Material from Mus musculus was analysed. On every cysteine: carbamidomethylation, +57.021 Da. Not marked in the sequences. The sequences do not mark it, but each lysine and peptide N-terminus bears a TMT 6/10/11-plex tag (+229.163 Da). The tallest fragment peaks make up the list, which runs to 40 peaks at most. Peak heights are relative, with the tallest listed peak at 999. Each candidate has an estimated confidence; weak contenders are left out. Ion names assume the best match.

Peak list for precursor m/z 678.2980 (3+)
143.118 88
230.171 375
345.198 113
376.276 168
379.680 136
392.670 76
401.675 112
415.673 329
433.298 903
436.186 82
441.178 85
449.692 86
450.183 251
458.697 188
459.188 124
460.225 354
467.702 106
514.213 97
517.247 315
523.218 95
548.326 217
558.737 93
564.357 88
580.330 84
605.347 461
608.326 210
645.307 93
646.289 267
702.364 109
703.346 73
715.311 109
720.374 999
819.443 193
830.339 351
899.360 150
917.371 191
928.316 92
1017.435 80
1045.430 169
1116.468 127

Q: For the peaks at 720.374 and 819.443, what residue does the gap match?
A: The interval measures 99.069 and matches valine (V), residue mass 99.068.

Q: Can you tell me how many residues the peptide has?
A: Peptide length = 15 residues.

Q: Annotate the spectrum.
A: y1 +K 376.28, y2 +G 433.30, y3 +D 548.33, y4 +G 605.35, y5 +D 720.37, y6 +V 819.44, b1 +D 345.20, b2 +D 460.23, b3 +G 517.25, b4 +Q(+0.98) 646.29, b6 +S(+79.97)D 928.32, y5-H2O 702.36, y5-NH3 703.35, b5-H3PO4 715.31, b6-H3PO4 830.34, b7-H3PO4 917.37, b8-H3PO4 1045.43, b9-H3PO4 1116.47, intact tag 230.17

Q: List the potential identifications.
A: DDGQ(+0.98)S(+79.97)DSQAVDGDGK
Estimated confidence: 98%
Other candidates: nothing close

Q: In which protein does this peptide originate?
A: Chromogranin-A (Chga, P26339), residues 276 to 290.

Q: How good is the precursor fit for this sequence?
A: Error +2.3 ppm vs. calculated m/z 678.2965.